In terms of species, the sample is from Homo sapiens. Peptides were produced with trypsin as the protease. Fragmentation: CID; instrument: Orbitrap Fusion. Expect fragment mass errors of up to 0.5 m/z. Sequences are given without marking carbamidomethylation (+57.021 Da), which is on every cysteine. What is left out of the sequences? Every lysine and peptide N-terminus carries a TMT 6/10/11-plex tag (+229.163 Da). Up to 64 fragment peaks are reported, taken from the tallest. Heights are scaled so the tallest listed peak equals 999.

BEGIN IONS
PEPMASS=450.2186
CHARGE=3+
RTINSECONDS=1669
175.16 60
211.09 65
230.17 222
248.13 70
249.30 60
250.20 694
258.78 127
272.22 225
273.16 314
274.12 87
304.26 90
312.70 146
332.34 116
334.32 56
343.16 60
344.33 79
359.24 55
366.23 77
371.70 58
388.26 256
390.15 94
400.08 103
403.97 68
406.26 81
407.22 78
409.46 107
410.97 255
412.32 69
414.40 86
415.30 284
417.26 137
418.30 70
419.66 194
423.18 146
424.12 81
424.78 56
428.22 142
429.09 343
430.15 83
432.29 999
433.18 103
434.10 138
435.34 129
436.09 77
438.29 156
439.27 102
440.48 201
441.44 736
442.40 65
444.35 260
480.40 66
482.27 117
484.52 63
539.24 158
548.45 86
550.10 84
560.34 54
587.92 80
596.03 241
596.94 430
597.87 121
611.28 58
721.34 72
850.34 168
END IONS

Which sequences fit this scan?
CCGGGEARPR
Chance of being right: 0.99

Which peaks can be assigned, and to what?
175.16 = y1, 272.22 = y2, 428.22 = y3, 250.20 = y4²⁺, 343.16 = y6²⁺, 371.70 = y7²⁺, 400.08 = y8²⁺, 480.40 = y9²⁺, 390.15 = b1, 550.10 = b2, 721.34 = b5, 850.34 = b6, 539.24 = b8²⁺, 587.92 = b9²⁺, 482.27 = y4-NH3, 611.28 = y5-NH3, 444.35 = precursor-H2O³⁺